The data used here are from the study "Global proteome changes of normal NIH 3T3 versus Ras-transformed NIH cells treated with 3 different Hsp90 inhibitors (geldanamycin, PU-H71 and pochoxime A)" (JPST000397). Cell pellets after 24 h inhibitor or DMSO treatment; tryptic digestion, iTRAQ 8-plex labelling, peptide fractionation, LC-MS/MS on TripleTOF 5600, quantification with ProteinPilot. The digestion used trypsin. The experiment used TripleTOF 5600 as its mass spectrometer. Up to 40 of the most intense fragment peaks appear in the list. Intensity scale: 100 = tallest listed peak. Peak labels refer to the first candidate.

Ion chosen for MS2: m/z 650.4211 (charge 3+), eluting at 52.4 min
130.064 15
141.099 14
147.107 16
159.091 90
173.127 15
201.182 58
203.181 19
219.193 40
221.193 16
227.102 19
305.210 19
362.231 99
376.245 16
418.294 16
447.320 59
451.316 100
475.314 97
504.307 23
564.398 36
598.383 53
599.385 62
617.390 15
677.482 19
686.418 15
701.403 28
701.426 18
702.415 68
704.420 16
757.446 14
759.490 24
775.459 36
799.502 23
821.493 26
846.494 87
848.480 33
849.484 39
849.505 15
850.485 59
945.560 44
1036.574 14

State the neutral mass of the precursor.
That works out to 1948.241 Da: (m/z − 1.00728) × 3.

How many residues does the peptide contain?
It has 13 residues.

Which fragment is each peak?
y1 (451.316); y2 (564.398); y3 (677.482); b1 (376.245); b2 (504.307); b3 (617.390); b4 (704.420); b5 (775.459); b6 (846.494); b7 (945.560); b5-H2O (757.446); intact tag (305.210)

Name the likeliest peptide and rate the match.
{"(itraq8)-AQLSAAVLTLLIK(itraq8)": "99%"}